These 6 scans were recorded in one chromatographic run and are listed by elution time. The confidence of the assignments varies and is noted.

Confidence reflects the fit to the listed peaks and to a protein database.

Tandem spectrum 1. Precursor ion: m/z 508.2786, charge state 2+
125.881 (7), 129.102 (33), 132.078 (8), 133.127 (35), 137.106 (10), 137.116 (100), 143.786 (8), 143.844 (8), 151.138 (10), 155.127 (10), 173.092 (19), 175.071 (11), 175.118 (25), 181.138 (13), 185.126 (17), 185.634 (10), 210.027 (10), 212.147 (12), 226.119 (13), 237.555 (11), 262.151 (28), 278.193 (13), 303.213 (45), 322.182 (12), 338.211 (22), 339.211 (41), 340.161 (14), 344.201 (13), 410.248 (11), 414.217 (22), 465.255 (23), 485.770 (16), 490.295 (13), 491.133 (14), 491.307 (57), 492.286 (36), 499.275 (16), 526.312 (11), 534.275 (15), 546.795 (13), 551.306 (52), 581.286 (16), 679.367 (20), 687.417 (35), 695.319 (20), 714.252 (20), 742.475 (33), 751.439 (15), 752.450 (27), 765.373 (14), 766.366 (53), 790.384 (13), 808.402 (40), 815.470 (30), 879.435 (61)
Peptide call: K[Label:13C(6)15N(2)]AEGAPNQGK[Label:13C(6)15N(2)]
P(correct): 99%
Lower-ranked matches: -
Chemical formula: C29[13C]12H70N10[15N]4O15; Matched intensity: 31%; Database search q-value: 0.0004; Observed mass: 1014.543 Da
Fragment annotation: 137.116 = y1-H2O; 155.127 = y1; 212.147 = y2; 226.119 = int GAP; 340.161 = int PNQ; 465.255 = b5; 499.275 = precursor-H2O^2; 534.275 = y5-NH3; 551.306 = y5; 679.367 = y7; 790.384 = y8-H2O; 808.402 = y8; 879.435 = y9

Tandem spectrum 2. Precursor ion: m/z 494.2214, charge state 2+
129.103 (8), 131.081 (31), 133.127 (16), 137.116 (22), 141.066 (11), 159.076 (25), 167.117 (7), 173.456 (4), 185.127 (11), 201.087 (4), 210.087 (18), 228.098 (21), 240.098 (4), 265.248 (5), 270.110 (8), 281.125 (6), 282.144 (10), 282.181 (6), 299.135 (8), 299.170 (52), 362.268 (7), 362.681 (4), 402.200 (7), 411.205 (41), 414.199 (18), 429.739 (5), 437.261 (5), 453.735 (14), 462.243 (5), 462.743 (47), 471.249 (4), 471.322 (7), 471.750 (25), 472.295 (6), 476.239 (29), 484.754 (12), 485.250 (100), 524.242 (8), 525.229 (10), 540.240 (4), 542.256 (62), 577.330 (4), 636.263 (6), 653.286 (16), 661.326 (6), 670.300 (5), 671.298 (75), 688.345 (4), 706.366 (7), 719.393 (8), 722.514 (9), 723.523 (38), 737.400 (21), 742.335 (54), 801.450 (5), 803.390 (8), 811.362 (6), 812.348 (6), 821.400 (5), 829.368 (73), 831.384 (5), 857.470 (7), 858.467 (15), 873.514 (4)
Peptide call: GTSAEQDNR[Label:13C(6)15N(4)]
P(correct): 99%
Lower-ranked matches: -
Chemical formula: C30[13C]6H60N10[15N]4O18; Matched intensity: 47%; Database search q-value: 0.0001; Source protein: Serine/arginine repetitive matrix protein 1 (SRRM1, Q8IYB3); Observed mass: 986.428 Da
Fragment annotation: 131.081 = a2; 141.066 = b2-H2O; 159.076 = b2; 167.117 = y1-H2O; 185.127 = y1; 201.087 = int AE; 228.098 = b3-H2O; 282.144 = y2-NH3; 299.135 = b4-H2O; 299.170 = y2; 414.199 = y3; 524.242 = y4-H2O; 525.229 = y4-NH3; 542.256 = y4; 653.286 = y5-H2O; 671.298 = y5; 742.335 = y6; 811.362 = y7-H2O; 812.348 = y7-NH3; 829.368 = y7

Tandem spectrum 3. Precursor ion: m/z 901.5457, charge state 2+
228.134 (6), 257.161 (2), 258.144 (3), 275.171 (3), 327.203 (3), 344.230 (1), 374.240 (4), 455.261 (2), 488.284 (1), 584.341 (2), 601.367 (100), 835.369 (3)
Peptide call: not identified
Observed mass: 1801.077 Da

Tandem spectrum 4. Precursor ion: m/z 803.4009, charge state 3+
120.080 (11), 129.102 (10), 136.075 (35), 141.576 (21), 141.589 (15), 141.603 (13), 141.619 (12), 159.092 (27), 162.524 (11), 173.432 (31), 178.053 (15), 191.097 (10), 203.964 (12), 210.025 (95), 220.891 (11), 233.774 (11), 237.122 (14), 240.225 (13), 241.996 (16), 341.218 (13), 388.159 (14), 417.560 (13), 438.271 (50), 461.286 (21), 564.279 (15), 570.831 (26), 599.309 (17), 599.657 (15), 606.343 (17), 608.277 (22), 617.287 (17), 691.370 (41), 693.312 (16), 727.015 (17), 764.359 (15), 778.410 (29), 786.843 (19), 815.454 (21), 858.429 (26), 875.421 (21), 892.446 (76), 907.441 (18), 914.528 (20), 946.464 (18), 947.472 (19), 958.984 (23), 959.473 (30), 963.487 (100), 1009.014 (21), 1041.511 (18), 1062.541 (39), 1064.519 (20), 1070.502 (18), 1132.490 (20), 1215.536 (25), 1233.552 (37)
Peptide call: YTQVW[Oxidation]SHDVTIVANSTEASRK
P(correct): 30%
Lower-ranked matches: YTQVWSH[Oxidation]DVTIVANSTEASRK, probability 10%
The peaks do not settle the modification site.
Observed mass: 2407.181 Da
Fragment annotation (top candidate): 129.102 = y1-H2O; 136.075 = Imm-Y; 159.092 = Imm-W; 237.122 = a2; 461.286 = y4; 608.277 = b10-H2O^2; 617.287 = b10^2; 691.370 = y6; 778.410 = y7; 875.421 = y8-NH3; 892.446 = y8; 946.464 = y9-NH3; 947.472 = y9-NH3 13C; 958.984 = y17^2; 963.487 = y9; 1062.541 = y10; 1132.490 = b9; 1215.536 = b10-H2O; 1233.552 = b10

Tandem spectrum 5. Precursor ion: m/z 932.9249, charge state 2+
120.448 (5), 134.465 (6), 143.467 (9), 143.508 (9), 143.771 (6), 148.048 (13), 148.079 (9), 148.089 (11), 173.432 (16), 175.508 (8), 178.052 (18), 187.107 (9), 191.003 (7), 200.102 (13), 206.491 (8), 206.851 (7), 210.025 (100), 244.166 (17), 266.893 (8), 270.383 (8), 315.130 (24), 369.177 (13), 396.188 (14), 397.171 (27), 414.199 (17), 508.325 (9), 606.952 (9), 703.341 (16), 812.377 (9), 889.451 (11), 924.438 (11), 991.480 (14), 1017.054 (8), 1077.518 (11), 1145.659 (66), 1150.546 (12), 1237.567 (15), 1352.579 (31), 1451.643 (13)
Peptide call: QADVVDC[Carbamidomethyl]STSVC[Carbamidomethyl]GELPK
P(correct): 99%
Lower-ranked matches: -
Chemical formula: C75H125N21O30S2; Matched intensity: 34%; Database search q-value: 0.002; Observed mass: 1863.835 Da
Fragment annotation: 200.102 = b2; 244.166 = y2; 315.130 = b3; 396.188 = b4-H2O; 397.171 = b4-NH3; 414.199 = b4; 703.341 = y6; 889.451 = y8; 1077.518 = y10; 1237.567 = y11; 1352.579 = y12; 1451.643 = y13

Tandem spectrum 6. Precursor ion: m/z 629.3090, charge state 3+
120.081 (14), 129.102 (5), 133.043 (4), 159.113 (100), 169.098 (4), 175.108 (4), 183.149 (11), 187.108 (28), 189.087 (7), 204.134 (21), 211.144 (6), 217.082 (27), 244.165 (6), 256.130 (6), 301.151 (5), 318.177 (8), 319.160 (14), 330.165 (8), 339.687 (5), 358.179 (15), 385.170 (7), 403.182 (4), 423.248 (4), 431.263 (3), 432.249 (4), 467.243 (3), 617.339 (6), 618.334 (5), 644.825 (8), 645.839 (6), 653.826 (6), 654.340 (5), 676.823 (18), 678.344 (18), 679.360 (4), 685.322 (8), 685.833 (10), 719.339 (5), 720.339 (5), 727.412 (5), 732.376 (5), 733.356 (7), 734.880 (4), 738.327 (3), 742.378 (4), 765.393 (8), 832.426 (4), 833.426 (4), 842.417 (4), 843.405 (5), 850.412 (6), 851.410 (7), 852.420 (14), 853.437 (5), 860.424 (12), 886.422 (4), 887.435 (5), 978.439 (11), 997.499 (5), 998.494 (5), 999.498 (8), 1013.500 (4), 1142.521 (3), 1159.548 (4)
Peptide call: SVSELP[Oxidation]IM[Oxidation]HQDWLNGK
P(correct): 60%
Lower-ranked matches: SVSELPIM[Oxidation]H[Oxidation]QDWLNGK, probability 10%
The peaks do not settle the modification site.
Observed mass: 1884.905 Da
Fragment annotation (top candidate): 129.102 = y1-H2O; 159.113 = a2; 169.098 = b2-H2O; 187.108 = b2; 189.087 = int SE-CO; 204.134 = y2; 217.082 = int SE; 256.130 = b3-H2O; 301.151 = y3-NH3; 318.177 = y3; 330.165 = int SEL; 358.179 = y6-NH3^2; 385.170 = b4-H2O; 403.182 = b4; 431.263 = y4; 617.339 = y5; 676.823 = y11-H2O^2; 685.833 = y11^2; 719.339 = b12-H2O^2; 732.376 = y6; 733.356 = y12-H2O^2; 742.378 = y12^2; 842.417 = y7-H2O; 843.405 = y7-NH3; 850.412 = y14^2; 860.424 = y7; 997.499 = y8; 998.494 = y8 13C

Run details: The protease here was trypsin. The mass spectrometer used was Orbitrap Fusion, with HCD as the fragmentation method.